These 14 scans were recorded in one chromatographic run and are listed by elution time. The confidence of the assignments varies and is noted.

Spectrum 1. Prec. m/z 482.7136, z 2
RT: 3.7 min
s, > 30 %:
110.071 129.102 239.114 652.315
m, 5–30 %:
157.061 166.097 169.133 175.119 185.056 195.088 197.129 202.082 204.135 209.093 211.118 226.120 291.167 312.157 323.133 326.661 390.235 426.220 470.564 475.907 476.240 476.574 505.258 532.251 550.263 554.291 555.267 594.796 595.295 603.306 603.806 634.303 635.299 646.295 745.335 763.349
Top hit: SNEEDVSGK - 0.99
Assignments:
129.102 → y1-H2O
185.056 → b2-NH3
202.082 → b2
204.135 → y2
291.167 → y3
390.235 → y4
505.258 → y5
634.303 → y6
745.335 → y7-H2O
763.349 → y7

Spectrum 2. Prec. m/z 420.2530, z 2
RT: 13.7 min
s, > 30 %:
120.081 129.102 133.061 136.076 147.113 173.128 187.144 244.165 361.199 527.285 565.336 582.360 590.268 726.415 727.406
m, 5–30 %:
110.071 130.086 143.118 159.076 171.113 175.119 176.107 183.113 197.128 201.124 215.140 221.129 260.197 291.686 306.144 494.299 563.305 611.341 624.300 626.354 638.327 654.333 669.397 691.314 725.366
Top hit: LGSPALGPK - 0.99
Assignments:
129.102 → y1-H2O
130.086 → y1-NH3
143.118 → a2
147.113 → y1
171.113 → b2
244.165 → y2
291.686 → y6^2
565.336 → y6-NH3
582.360 → y6
669.397 → y7
726.415 → y8

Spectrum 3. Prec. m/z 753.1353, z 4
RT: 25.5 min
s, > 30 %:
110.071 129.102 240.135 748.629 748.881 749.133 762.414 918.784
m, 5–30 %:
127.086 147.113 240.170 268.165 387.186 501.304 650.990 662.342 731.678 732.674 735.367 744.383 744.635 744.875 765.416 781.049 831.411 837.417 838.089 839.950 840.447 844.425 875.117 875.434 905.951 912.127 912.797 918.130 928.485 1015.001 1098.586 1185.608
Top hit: EKELAVHQSGHN[Deamidated]SGVIHSGIYYTPGSLK - 0.45 / EKELAVHQSGHNSGVIHSGIYYTPGSLK at M+1 - 0.35 / anything else - 0.20
Either deamidation, or the instrument picked a heavier isotope.
Assignments under the best match:
110.071 → immonium H
129.102 → y1-H2O
147.113 → y1
240.135 → b2-H2O
387.186 → b3
501.304 → y5
748.629 → precursor-H2O^4
748.881 → precursor-NH3^4
749.133 → precursor-NH3^4 isotope
765.416 → y7
837.417 → y24^3
839.950 → y16^2
840.447 → y16^2 isotope
844.425 → b16^2
875.117 → y25^3
918.130 → y26^3
928.485 → y8
1098.586 → y10
1185.608 → y11

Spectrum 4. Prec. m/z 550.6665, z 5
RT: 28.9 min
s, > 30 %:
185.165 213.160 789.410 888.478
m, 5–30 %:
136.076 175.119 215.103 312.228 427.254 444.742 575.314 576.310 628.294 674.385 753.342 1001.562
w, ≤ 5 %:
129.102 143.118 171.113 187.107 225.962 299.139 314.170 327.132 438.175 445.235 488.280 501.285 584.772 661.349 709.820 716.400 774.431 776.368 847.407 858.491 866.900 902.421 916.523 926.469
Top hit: EHGNPLGAAVAGAVSYSSQTN[Deamidated]GRPHDR - 0.75 / anything else - 0.25
Assignments:
136.076 → immonium Y
175.119 → y1
438.175 → b4
584.772 → y10^2
628.294 → y11^2
709.820 → y12^2
753.342 → y13^2
776.368 → b8
847.407 → b9
866.900 → y16^2
902.421 → y17^2

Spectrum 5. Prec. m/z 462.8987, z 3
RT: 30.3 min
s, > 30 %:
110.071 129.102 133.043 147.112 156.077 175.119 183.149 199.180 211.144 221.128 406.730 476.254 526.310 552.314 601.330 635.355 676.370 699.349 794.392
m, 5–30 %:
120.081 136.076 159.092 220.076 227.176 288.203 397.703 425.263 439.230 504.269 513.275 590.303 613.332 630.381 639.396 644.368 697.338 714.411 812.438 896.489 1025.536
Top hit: C[Carbamidomethyl]SLEEQLTHIR at M+1 - 0.99
Assignments:
110.071 → immonium H
133.043 → a1
175.119 → y1
220.076 → a2
288.203 → y2
425.263 → y3
504.269 → y8-H2O^2
513.275 → y8^2
526.310 → y4
613.332 → y10^2
639.396 → y5
896.489 → y7
1025.536 → y8

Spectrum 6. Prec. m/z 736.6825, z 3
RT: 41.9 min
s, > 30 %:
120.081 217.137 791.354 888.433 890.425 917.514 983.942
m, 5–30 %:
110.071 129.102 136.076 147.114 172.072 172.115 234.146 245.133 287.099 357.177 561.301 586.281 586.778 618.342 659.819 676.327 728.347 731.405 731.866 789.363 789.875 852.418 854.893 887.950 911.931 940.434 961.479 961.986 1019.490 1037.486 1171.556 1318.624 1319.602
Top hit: GNDFAGRPQDLFVN[Deamidated]DVTEGR - 0.90
Assignments:
120.081 → immonium F
172.072 → b2
287.099 → b3
357.177 → int. QDL
561.301 → y5
586.281 → b11^2
586.778 → b11^2 isotope
659.819 → b12^2
676.327 → y6
791.354 → y7
852.418 → y15^2
887.950 → y16^2
890.425 → y8
961.479 → y17^2
961.986 → y17^2 isotope
1019.490 → y9-H2O
1037.486 → y9
1171.556 → b11
1318.624 → b12

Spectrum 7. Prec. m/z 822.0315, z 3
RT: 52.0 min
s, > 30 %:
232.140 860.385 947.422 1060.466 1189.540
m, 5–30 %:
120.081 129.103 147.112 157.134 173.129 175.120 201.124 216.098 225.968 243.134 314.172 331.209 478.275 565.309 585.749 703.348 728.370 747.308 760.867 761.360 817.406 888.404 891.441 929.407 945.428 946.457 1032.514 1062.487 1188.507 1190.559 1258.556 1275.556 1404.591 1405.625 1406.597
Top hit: SSDRDWLSIESQN[Deamidated]GC[Carbamidomethyl]YSFVGR - 0.98
Assignments:
120.081 → immonium F
173.129 → int. LS-CO
175.120 → y1
201.124 → int. LS
216.098 → int. SQ
232.140 → y2
243.134 → int. IE
331.209 → y3
478.275 → y4
565.309 → y5
585.749 → y10-H2O^2
728.370 → y6
747.308 → b6
860.385 → b7
888.404 → y7
929.407 → b8-H2O
945.428 → y8
947.422 → b8
1060.466 → y9
1188.507 → y10
1189.540 → b10
1258.556 → b11-H2O
1275.556 → y11
1404.591 → y12

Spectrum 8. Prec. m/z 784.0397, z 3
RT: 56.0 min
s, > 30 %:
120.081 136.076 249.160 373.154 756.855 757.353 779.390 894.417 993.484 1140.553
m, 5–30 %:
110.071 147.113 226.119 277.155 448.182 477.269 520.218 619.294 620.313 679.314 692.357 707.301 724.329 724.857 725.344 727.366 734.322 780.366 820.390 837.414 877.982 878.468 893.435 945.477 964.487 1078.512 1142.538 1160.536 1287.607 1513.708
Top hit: IYFGNEIPQM[Oxidation]FVDSGSAGSSVK at M+1 - 0.90
Assignments:
120.081 → immonium F
136.076 → immonium Y
147.113 → y1
226.119 → int. PQ
249.160 → a2
277.155 → b2
373.154 → int. PQM[Oxidation]
448.182 → int. FGNE
477.269 → y5
619.294 → int. PQM[Oxidation]FV
692.357 → y8
707.301 → b6-NH3
724.329 → b6
724.857 → y15-CH4SO^2
734.322 → int. PQM[Oxidation]FVD
756.855 → y15^2
757.353 → y15^2 isotope
779.390 → y9
820.390 → b7-NH3
837.414 → b7
894.417 → y10
993.484 → y11
1140.553 → y12

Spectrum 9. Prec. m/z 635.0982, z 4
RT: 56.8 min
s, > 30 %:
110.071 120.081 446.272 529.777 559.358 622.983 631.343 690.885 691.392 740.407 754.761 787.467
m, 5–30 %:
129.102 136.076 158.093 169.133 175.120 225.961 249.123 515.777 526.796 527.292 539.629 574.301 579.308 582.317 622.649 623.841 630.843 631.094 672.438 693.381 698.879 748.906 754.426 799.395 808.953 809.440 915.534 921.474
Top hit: [Carbamidomethyl]-FEKAFLQHVLSQHQDLLSAIR - 0.45 / FEK[Carbamidomethyl]AFLQHVLSQHQDLLSAIR - 0.05 / FE[Carbamidomethyl]KAFLQHVLSQHQDLLSAIR - 0.05 / anything else - 0.45
Too few site-determining ions to place the modification firmly.
Assignments under the best match:
110.071 → immonium H
120.081 → immonium F
158.093 → y1-NH3
175.120 → y1
446.272 → y4
526.796 → y9^2
529.777 → b8^2
539.629 → y14^3
559.358 → y5
579.308 → b9^2
582.317 → y15^3
622.649 → b15^3
622.983 → b15^3 isotope
630.843 → precursor-NH3^4
631.094 → precursor-NH3^4 isotope
631.343 → precursor-NH3^4 2nd isotope
672.438 → y6
690.885 → y12^2
691.392 → y12^2 isotope
740.407 → y13^2
787.467 → y7
808.953 → y14^2
915.534 → y8
921.474 → b7

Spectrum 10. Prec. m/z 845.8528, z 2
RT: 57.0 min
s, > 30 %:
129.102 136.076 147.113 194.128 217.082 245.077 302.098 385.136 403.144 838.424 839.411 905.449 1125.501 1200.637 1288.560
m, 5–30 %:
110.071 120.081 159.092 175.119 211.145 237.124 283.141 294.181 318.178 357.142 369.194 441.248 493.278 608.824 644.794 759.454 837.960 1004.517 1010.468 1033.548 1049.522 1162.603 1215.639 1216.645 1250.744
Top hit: DEGTYN[Deamidated]GDPNWFFK - 0.99
Assignments:
120.081 → immonium F
129.102 → y1-H2O
136.076 → immonium Y
147.113 → y1
159.092 → immonium W
217.082 → a2
245.077 → b2
294.181 → y2
302.098 → b3
385.136 → b4-H2O
403.144 → b4
441.248 → y3
838.424 → y6
1010.468 → y8
1125.501 → y9
1288.560 → y10

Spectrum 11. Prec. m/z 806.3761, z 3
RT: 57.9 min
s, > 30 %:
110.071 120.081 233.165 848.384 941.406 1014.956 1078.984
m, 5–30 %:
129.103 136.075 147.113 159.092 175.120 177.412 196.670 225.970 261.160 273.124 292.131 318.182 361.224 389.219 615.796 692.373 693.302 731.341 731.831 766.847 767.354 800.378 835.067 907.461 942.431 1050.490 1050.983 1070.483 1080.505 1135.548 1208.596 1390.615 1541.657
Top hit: FLGAFWYAAC[Carbamidomethyl]H[Carbamidomethyl]ETNPTGVYR - 0.60 / FLGAFWYAAC[Carbamidomethyl]HE[Carbamidomethyl]TNPTGVYR - 0.15 / anything else - 0.25
Too few site-determining ions to place the modification firmly.
Assignments under the best match:
110.071 → immonium H
120.081 → immonium F
136.075 → immonium Y
159.092 → immonium W
175.120 → y1
233.165 → a2
261.160 → b2
318.182 → b3
361.224 → a4
389.219 → b4
615.796 → y10^2
692.373 → y6
731.341 → y12^2
766.847 → y13^2
767.354 → y13^2 isotope
800.378 → precursor-H2O^3
848.384 → y14^2
907.461 → y8
1014.956 → y16^2
1050.490 → y17^2
1050.983 → y17^2 isotope
1070.483 → y18-NH3^2
1078.984 → y18^2
1390.615 → y11

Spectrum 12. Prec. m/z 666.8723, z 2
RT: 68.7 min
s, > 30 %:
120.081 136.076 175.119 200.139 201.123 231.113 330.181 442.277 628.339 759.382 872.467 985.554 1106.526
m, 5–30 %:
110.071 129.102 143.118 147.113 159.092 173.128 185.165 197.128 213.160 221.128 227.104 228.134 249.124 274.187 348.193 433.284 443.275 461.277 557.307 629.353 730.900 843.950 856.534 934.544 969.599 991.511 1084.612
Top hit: FTVLLMAN[Deamidated]GPLR - 0.99
Assignments:
120.081 → immonium F
173.128 → int. TV-CO
175.119 → y1
185.165 → int. VL-CO
201.123 → int. TV
213.160 → int. VL
221.128 → a2
231.113 → b2-H2O
249.124 → b2
330.181 → b3-H2O
348.193 → b3
433.284 → a4
442.277 → y4
461.277 → b4
557.307 → y5
628.339 → y6
759.382 → y7
872.467 → y8
985.554 → y9
1084.612 → y10

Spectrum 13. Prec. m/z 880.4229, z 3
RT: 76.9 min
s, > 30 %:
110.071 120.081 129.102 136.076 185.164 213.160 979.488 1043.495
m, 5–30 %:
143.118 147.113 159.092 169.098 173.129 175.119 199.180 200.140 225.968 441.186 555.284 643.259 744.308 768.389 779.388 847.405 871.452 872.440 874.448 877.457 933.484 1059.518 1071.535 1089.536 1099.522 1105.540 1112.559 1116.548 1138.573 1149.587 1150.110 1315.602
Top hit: VLVDAEYTYM[Oxidation]NPALSLVTMAMM[Dioxidation]K - 0.20 / VLVDAEYTYM[Oxidation]NPALSLVTMAM[Dioxidation]MK - 0.20 / anything else - 0.60
Too few site-determining ions to place the modification firmly.
Assignments under the best match:
129.102 → y1-H2O
136.076 → immonium Y
147.113 → y1
185.164 → a2
213.160 → b2
441.186 → y3
643.259 → y5
744.308 → y6
1043.495 → y9
1138.573 → y10-H2O
1315.602 → b11

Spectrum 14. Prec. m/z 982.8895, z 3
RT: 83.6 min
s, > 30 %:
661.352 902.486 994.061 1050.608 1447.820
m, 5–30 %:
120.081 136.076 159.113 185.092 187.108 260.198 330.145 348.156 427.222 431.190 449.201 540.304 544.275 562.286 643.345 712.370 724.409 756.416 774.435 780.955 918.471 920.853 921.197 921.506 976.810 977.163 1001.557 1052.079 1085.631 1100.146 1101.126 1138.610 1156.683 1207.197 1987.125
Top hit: SVPSYTLVLPSLELPVIHVPESLSEIK - 0.90
Assignments:
136.076 → immonium Y
159.113 → a2
185.092 → int. PS
187.108 → b2
260.198 → y2
330.145 → int. PSY-H2O
348.156 → int. PSY
427.222 → int. PSLE
449.201 → int. PSYT
540.304 → int. PSLEL
562.286 → int. PSYTL
724.409 → y13^2
780.955 → y14^2
902.486 → y8
920.853 → y25^3
994.061 → y18^2
1001.557 → y9
1050.608 → y19^2
1100.146 → y20^2
1138.610 → y10
1156.683 → y21^2
1207.197 → y22^2
1447.820 → y13
1987.125 → y18

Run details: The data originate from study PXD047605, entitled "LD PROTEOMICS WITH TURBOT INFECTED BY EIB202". The sample material stems from Scophthalmus maximus. Enzyme: trypsin. MS2 spectra: HCD, acquired on Q Exactive HF.